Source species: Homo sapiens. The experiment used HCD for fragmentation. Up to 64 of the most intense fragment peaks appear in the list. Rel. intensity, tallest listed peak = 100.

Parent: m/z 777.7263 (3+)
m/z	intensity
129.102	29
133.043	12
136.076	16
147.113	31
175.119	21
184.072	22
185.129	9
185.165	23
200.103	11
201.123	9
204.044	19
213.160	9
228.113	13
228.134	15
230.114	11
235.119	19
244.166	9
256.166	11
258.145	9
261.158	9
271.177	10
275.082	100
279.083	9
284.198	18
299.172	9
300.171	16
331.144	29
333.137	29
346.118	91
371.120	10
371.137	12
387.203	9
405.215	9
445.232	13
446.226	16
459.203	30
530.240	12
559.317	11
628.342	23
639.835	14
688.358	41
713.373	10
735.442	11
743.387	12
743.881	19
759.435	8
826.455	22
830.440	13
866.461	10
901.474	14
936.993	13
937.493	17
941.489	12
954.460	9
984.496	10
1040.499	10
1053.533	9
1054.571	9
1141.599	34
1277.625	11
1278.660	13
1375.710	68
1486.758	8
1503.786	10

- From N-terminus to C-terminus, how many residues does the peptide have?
  It has 22 residues.

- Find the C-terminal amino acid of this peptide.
  Arginine, i.e. R.

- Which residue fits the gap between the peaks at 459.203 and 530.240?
  Observed difference: 71.037. Matching residue: alanine (A). Residue mass: 71.037.

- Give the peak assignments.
  y1 (175.119); y6 (713.373); y7 (826.455); y8 (941.489); y9 (1054.571); y10 (1141.599); y11 (1278.660); y11++ (639.835); y12 (1375.710); y12++ (688.358); y13 (1503.786); y15++ (830.440); y17++ (901.474); y18++ (936.993); b1 (204.044); b2 (275.082); b3 (346.118); b4 (459.203); b5 (530.240); b11 (1053.533); b13 (1277.625); y2-NH3 (271.177); y7-NH3++ (405.215); y13-NH3 (1486.758); y13-H2O++ (743.387); y13-NH3++ (743.881); internal AL (185.129); internal AAG (200.103); internal SL (201.123); internal VQ (228.134); internal PH (235.119); internal AAL (256.166); internal AAGV (299.172); imm C(cam) (133.043); y18++ isotope (937.493)

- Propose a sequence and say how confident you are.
  [+43.0058]-C[+57.0215]AALAAAGVQPHSLDLSHNSLR
Conf.: 99%
Close rivals: none close

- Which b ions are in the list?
  b1, b2, b3, b4, b5, b11 and b13.

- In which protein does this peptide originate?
  Monocyte differentiation antigen CD14 (CD14, P08571), residues 241 to 262.

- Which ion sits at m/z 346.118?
  m/z 346.118 is identified as b3, representing the first 3 residues (CAA), charge 1+.

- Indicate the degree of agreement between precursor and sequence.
  Theoretical m/z 777.7256; mass error +0.9 ppm.